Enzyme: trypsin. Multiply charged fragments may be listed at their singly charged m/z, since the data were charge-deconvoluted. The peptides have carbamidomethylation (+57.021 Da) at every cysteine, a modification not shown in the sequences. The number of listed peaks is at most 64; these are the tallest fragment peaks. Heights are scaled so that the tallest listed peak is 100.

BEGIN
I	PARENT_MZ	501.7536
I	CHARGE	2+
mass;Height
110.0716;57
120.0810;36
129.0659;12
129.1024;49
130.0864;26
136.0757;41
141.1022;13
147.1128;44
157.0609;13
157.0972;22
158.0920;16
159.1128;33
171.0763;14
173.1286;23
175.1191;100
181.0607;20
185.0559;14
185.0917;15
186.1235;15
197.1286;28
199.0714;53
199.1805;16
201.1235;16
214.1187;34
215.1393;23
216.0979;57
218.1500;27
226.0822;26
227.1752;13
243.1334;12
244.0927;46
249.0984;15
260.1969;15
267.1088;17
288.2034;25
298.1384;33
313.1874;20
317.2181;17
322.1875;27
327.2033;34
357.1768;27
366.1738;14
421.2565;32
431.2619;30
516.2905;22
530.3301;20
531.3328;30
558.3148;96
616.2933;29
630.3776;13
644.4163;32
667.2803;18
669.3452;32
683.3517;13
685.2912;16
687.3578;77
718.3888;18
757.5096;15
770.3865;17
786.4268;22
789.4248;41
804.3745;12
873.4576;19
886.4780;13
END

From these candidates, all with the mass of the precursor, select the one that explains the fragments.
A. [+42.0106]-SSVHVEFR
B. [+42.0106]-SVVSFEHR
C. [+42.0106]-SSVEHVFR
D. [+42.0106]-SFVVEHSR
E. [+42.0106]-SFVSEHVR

Choice C ([+42.0106]-SSVEHVFR).

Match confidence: very high
Peak annotations: 110.0716 (immonium H), 120.0810 (immonium F), 158.0920 (y1-NH3+), 175.1191 (y1+), 199.0714 (b2-H2O+), 298.1384 (b3-H2O+), 322.1875 (y2+), 421.2565 (y3+), 558.3148 (y4+), 669.3452 (y5-H2O+), 687.3578 (y5+), 786.4268 (y6+), 873.4576 (y7+)